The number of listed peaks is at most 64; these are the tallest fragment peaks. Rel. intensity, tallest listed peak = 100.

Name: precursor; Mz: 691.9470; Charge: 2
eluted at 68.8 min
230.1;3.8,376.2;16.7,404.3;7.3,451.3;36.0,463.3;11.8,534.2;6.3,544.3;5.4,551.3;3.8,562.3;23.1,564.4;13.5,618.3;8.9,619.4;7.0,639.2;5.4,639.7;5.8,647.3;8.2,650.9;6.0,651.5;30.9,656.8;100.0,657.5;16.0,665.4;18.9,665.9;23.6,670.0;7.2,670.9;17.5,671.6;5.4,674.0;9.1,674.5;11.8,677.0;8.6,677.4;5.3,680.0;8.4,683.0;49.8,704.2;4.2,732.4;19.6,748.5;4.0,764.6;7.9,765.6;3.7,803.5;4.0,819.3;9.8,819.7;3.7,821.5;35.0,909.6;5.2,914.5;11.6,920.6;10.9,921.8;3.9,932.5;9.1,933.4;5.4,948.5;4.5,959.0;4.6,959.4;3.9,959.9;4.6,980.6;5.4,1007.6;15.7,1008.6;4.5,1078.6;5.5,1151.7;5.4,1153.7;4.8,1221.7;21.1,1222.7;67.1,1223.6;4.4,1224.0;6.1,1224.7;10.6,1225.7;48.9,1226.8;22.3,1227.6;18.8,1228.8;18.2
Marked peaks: {"451.3": "y1", "564.4": "y2", "651.5": "y3", "764.6": "y4", "821.5": "y5", "920.6": "y6", "1007.6": "y7", "376.2": "b1", "463.3": "b2", "562.3": "b3", "619.4": "b4", "732.4": "b5", "819.3": "b6", "932.5": "b7", "803.5": "y5-H2O", "544.3": "b3-H2O", "914.5": "b7-H2O", "534.2": "a3", "683.0": "precursor-H2O++", "765.6": "y4 13C", "921.8": "y6 13C", "933.4": "b7 13C", "1008.6": "y7 13C"}
Match: [TMTpro]-ASVGLSLK[TMTpro]
Assignment confidence: 99%
Modifications: a TMTpro tag on the N-terminus and a TMTpro tag on K8
Elemental formula: C50[13C]14H113N11[15N]4O17
Calculated mass: 1381.8790 Da
Error: +0.3 ppm
Bond coverage: 7 of 7
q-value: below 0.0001
From protein: Putative membrane protein (KY5_4674, A0A291QDK4)
Protein positions: 137-144
Taxon: Streptomyces formicae
Precursor neutral mass: 1381.879 Da
Order not fixed by the main ion series: none

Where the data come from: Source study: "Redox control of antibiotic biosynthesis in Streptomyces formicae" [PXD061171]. organism=Streptomyces formicae. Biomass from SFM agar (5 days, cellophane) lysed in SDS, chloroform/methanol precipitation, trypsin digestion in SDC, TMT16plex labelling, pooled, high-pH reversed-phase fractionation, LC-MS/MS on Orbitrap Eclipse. Conditions of this sample: material: whole-cell biomass; medium: SFM agar; time: 5 days growth. Digestion was done with trypsin. MS2 spectra: CID, acquired on Orbitrap Eclipse. MS2 resolution: low (0.5 m/z tolerance).